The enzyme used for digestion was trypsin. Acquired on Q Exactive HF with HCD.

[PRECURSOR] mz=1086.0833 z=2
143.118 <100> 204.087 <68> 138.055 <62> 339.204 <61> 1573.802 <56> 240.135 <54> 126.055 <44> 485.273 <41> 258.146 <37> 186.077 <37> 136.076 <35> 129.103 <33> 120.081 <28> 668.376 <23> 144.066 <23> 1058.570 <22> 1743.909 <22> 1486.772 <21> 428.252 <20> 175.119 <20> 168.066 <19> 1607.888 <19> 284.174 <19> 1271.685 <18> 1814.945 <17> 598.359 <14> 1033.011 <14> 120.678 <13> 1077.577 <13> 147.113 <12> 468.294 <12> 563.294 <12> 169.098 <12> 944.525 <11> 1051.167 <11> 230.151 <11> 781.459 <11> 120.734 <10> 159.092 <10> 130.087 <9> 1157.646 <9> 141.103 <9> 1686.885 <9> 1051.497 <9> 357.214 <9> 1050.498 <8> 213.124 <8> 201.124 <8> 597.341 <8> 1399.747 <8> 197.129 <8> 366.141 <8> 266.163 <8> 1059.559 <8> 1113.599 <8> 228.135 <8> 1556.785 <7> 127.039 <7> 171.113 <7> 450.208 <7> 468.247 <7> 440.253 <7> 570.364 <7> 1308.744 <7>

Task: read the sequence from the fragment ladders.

Charge 2+ and m/z 1086.0833 put the neutral mass of the precursor at 2170.152 Da.

Here is the y series, read from the C-terminus and starting from water plus a proton (19.018):
y1 147.113: +128.095 = K
y2 284.174: +137.061 = H
y4 468.294: +184.120 = a mass that would fit A + L/I
y5 597.341: +129.047 = E
y6 668.376: +71.035 = A
y7 781.459: +113.083 = L/I
y8 944.525: +163.066 = Y
y9 1058.570: +114.045 = N
y10 1157.646: +99.076 = V
y11 1271.685: +114.039 = N
y12 1399.747: +128.062 = Q
y13 1486.772: +87.025 = S
y14 1573.802: +87.030 = S
y15 1686.885: +113.083 = L/I
y16 1743.909: +57.024 = G
y17 1814.945: +71.036 = A
Difference between MH+ and the last y ion: 356.21 = an open gap

Stepping through the b ions from the N-terminus, beginning from a proton (1.007):
b1 171.113: +170.106 = L/I with the terminal +57.02
b2 258.146: +87.033 = S
b3 357.214: +99.068 = V
b4 428.252: +71.038 = A
b5 485.273: +57.021 = G
b6 598.359: +113.086 = L/I
b? 1113.599: +515.240 = an open gap

These singly charged ions give only part of the sequence: [Carbamidomethyl]-LSVAGLSSQNVNYLAE<184.120>HK. L stands for leucine or isoleucine, which have the same mass.

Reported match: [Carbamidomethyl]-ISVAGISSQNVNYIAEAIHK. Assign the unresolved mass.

AI weighs 184.121, for the gap of 184.120.
The peptide's calculated mass is 2170.138 Da.

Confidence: high
Assignments:
y1-H2O 129.103
y1-NH3 130.087
immonium Y 136.076
a1 143.118
y1 147.113
b1 171.113
internal IS 201.124
internal VAG 228.135
a2 230.151
b2-H2O 240.135
b2 258.146
y2-H2O 266.163
y2 284.174
b3-H2O 339.204
b3 357.214
b4 428.252
y4 468.294
b5 485.273
a6 570.364
y5 597.341
b6 598.359
y6 668.376
y7 781.459
y8 944.525
y9 1058.570
parent-NH3(2+) 1077.577
b11 1113.599
y10 1157.646
y11 1271.685
y12 1399.747
y13 1486.772
y14 1573.802
y15 1686.885
y16 1743.909
y17 1814.945